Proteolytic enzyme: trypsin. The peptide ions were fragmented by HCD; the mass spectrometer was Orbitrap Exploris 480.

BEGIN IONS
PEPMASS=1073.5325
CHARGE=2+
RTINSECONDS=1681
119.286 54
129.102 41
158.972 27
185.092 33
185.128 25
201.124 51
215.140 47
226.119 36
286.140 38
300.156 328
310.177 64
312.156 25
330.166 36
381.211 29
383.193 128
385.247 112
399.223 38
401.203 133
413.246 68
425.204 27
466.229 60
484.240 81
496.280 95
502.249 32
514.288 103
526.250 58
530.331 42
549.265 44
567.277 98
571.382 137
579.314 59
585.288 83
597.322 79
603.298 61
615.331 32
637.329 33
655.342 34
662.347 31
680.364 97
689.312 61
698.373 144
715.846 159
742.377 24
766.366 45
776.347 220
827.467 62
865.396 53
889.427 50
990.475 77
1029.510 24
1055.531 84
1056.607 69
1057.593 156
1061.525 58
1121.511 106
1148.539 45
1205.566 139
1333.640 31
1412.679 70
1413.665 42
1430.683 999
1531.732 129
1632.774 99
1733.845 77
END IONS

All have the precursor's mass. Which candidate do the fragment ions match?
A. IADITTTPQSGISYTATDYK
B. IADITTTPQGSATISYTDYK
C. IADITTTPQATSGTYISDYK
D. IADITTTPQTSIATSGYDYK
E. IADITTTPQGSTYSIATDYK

B, which is IADITTTPQGSATISYTDYK. b and y ion matches: 18 for A, 23 for B, 17 for C, 16 for D and 19 for E.

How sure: secure
Fragment assignments:
ion	m/z
y1-18	129.10
b2	185.13
int IS	201.12
int IT	215.14
int PQ	226.12
b3	300.16
y2	310.18
int DIT-18	312.16
int DIT	330.17
a4	385.25
int ADIT	401.20
b4	413.25
y3	425.20
b5-18	496.28
b5	514.29
y4	526.25
b6-18	597.32
y11^2	603.30
b6	615.33
y5	689.31
b7-18	698.37
y13^2	715.85
y14^2	766.37
y6	776.35
y7	889.43
y8	990.48
y9	1061.53
y10	1148.54
y11	1205.57
y12	1333.64
y13-18	1412.68
y13-17	1413.67
y13	1430.68
y14	1531.73
y15	1632.77
y16	1733.85